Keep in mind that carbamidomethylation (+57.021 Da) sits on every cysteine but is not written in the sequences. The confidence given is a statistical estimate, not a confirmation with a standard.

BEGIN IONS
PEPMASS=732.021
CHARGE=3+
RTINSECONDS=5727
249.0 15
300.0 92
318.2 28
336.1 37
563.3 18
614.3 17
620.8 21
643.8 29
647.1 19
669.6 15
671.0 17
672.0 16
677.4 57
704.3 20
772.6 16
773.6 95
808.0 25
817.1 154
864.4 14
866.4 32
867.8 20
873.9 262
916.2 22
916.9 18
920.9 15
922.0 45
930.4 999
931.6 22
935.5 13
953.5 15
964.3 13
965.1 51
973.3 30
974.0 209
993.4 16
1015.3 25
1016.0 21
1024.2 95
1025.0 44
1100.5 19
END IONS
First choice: KQISDFFSFCGKVSNISTE
How sure: 99%
Modified residues: only the fixed ones; Formula: C97H148N24O32S; Theoretical neutral mass: 2193.0412 Da; Backbone bonds with an ion: 5 of 18; From protein: Protein vip1 (vip1, P87216); Location: 17-35; Organism: Schizosaccharomyces pombe
Peak annotations: 318.2 (y3-H2O); 336.1 (y3); 866.4 (b7); 873.9 (b15++); 930.4 (b16++); 1024.2 (b18++); 1100.5 (b9)

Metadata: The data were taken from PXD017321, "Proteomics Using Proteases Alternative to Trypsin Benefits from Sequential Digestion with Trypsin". The material is from Schizosaccharomyces pombe OY26. Experimental condition: strain: oy26; material: whole cell lysate; extract: in-gel digest with GluC. Digestion protease: Glu-C. The instrument in this experiment was LTQ Orbitrap Elite; ions were fragmented by CID. MS2 resolution: low (0.5 m/z tolerance).